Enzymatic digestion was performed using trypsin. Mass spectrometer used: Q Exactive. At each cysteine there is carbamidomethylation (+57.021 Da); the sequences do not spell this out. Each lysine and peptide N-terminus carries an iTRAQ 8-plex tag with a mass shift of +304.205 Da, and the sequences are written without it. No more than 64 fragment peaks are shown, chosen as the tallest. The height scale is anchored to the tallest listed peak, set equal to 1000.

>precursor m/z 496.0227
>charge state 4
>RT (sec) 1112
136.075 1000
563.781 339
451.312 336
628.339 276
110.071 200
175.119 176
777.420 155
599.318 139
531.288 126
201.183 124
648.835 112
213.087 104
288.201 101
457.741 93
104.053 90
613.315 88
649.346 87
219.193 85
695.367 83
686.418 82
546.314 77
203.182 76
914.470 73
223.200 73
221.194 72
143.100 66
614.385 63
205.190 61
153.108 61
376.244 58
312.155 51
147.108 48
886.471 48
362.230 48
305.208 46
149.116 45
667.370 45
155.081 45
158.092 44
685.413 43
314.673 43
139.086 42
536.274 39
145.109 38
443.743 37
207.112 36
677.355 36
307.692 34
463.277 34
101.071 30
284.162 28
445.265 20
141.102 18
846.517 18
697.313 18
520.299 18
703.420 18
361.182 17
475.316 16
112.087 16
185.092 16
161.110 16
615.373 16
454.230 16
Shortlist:
- ACLQHPDVAAYK - confident
Elemental formula: C74[13C]14H141N23[15N]2O24S; Precursor error: -4.8 ppm; Explained intensity: 52%; Bond coverage: 9 of 11; Observed mass: 1980.062 Da; Peptide ends: one end was not made by the enzyme; Order not fixed by the main ion series: L3-Q4, P6-D7
Labelled peaks: 101.071: imm Q | 110.071: imm H | 136.075: imm Y | 185.092: int(PD-CO) | 213.087: int(PD) | 305.208: intact tag | 307.692: y2 2+ | 312.155: int(PDV) | 376.244: b1 | 451.312: y1 | 457.741: b5 2+ | 536.274: b2 | 563.781: b7 2+ | 613.315: b8 2+ | 614.385: y2 | 648.835: b9 2+ | 685.413: y3 | 777.420: b4 | 914.470: b5